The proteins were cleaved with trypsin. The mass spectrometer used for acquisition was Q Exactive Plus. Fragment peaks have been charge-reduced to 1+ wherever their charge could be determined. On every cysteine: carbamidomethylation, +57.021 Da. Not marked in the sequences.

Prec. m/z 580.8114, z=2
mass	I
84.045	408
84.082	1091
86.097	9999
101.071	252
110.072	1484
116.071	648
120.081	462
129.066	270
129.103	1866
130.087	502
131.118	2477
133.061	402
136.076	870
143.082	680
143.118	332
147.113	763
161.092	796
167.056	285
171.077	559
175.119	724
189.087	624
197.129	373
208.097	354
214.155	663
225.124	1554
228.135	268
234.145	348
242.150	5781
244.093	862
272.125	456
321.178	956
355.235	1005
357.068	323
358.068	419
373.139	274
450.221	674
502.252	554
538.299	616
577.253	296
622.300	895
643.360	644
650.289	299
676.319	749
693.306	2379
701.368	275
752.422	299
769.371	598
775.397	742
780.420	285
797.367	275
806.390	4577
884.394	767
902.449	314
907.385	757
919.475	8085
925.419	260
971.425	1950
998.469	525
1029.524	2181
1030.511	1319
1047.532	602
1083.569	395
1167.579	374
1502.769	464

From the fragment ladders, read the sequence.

Neutral precursor mass: 1159.608 Da, from m/z 580.8114 at charge 2+.

y ions: C-terminus first, starting mass water plus a proton (19.018):
y1 147.113: +128.095 = K
y2 234.145: +87.032 = S
y3 321.178: +87.033 = S
y4 450.221: +129.043 = E
y6 693.306: +243.085 = a gap that could be D + Q, or E + N, or G + W
y7 806.390: +113.084 = L/I
y8 919.475: +113.085 = L/I
y9 1047.532: +128.057 = Q
From the final y ion to the whole peptide (MH+): 113.08 = L/I

b series read N-terminus first; origin at a proton (1.007):
b2 242.150: +241.143 = a gap that could be L/I + Q
b3 355.235: +113.085 = L/I

Together the steps give LQLL[243.085]ESSK, with each open stretch written as its mass. Read L as L or I.

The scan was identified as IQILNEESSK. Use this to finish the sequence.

NE accounts for the 243.085 gap (calc. 243.086).
Whole peptide: calculated 1159.608 Da, measured 1159.608.

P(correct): 0.99
Peak identities: 147.113: y1, 234.145: y2, 321.178: y3, 450.221: y4, 693.306: y6, 806.390: y7, 919.475: y8, 1047.532: y9, 242.150: b2, 355.235: b3, 129.103: y1-H2O, 130.087: y1-NH3, 902.449: y8-NH3, 1029.524: y9-H2O, 1030.511: y9-NH3, 225.124: b2-NH3, 214.155: a2, 228.135: LN internal, 244.093: NE internal, 373.139: NEE internal, 84.045: imm. E-H2O, 84.082: imm. K-NH3, 86.097: imm. L/I, 101.071: imm. Q